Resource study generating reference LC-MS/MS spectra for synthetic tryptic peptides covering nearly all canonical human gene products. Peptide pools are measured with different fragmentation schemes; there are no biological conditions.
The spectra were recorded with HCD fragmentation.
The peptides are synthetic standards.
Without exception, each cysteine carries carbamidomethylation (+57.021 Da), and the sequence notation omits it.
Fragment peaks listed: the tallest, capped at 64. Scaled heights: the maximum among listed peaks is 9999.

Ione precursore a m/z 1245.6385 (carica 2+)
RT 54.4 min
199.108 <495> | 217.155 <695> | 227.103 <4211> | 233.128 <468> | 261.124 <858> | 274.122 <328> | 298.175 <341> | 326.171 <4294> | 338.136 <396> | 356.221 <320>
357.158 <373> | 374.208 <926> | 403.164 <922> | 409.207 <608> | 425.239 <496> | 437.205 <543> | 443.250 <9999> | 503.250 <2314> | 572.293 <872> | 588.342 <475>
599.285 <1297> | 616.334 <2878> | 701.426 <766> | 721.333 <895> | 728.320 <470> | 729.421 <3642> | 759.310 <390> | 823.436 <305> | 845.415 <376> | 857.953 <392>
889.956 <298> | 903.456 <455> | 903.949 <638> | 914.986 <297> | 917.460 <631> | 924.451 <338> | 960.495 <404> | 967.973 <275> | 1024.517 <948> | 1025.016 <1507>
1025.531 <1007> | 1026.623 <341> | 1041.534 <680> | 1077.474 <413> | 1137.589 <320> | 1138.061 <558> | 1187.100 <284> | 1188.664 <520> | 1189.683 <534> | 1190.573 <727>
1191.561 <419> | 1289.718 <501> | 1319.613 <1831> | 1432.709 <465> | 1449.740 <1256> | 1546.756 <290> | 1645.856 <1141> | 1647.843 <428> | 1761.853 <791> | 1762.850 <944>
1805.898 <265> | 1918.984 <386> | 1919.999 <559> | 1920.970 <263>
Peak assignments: [(217.155, "y2 +VV"), (443.250, "y4 +PE"), (572.293, "y5 +E"), (845.415, "y7 +CL"), (1041.534, "y9 +PV"), (1761.853, "y15"), (261.124, "b2 +PY"), (374.208, "b3 +L"), (503.250, "b4 +E"), (616.334, "b5 +I"), (729.421, "b6 +L"), (1188.664, "b10"), (1289.718, "b11 +T"), (1449.740, "b12 +C"), (1645.856, "b14 +PV"), (823.436, "b14++"), (1805.898, "b15 +C"), (903.456, "b15++"), (1918.984, "b16 +L"), (1024.517, "b17++ +E"), (1187.100, "b20++ +PEV"), (425.239, "y4-H2O"), (1432.709, "b12-NH3"), (233.128, "a2"), (588.342, "a5"), (701.426, "a6"), (199.108, "internal EP-CO"), (227.103, "internal EP"), (274.122, "internal CL"), (326.171, "internal PEV"), (356.221, "internal LEI"), (357.158, "internal CPV"), (403.164, "internal CLE"), (599.285, "internal PVCLE"), (721.333, "internal PKAYTC"), (1025.016, "b17++ iso1"), (1762.850, "y15 iso1"), (1919.999, "b16 iso1")]
Sequence: PYLEILPKAYTCPVCLEPEVV [99%]
Mods: only the fixed ones
Precursor error: +1.5 ppm
Cleavages seen: 14 of 20
Observed mass: 2489.262 Da
Residues whose order the peaks leave open: P1-Y2, P7-Y10, P13-V14, P18-E19